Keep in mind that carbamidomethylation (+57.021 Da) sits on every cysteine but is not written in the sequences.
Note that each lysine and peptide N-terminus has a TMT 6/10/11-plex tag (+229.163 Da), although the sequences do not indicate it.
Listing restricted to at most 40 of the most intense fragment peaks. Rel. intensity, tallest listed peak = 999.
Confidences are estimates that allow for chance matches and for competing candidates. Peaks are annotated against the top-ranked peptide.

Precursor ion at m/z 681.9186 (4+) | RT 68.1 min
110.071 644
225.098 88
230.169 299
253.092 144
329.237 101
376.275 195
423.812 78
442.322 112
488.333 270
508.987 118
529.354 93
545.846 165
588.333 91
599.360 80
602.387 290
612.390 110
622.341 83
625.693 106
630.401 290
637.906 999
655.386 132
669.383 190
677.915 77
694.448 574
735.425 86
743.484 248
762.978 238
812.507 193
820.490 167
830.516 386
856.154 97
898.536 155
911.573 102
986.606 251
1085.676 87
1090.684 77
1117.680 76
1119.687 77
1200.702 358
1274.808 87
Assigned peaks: 110.071 = imm(H), 225.098 = int(DH-CO), 230.169 = whole tag, 253.092 = int(DH), 329.237 = b1, 376.275 = y1, 423.812 = y3²⁺, 442.322 = b2, 488.333 = y4²⁺, 508.987 = y9³⁺, 529.354 = b3, 545.846 = y5²⁺, 599.360 = y12³⁺, 602.387 = y6²⁺, 612.390 = b4-H2O, 630.401 = b4, 637.906 = y7²⁺, 669.383 = b11²⁺, 694.448 = y8²⁺, 743.484 = b5, 762.978 = y9²⁺, 812.507 = b6-H2O, 820.490 = y10²⁺, 830.516 = b6, 898.536 = y12²⁺, 911.573 = b7-H2O, 986.606 = b8, 1085.676 = b9, 1090.684 = y5, 1200.702 = b10, 1274.808 = y7
Sequence: VISTLSVGVDHLALDEIKK
Probability: 99%
Precursor error: +1.7 ppm | Explained intensity: 90% | Bonds covered: 17 of 18 | From protein: Glyoxylate reductase/hydroxypyruvate reductase (Grhpr, Q91Z53) | Location: 77-95 | Species: Mus musculus | Order taken from the database: I17-K18

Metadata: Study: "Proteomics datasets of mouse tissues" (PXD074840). The origin of the sample is Mus musculus. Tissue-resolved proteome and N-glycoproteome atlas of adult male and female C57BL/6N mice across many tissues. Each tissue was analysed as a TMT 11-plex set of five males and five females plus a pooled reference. Recorded for this sample: strain: C57BL/6N; sex: male and female mixed in TMT set. Digest: trypsin. MS/MS on Orbitrap Exploris 240, fragmentation by HCD.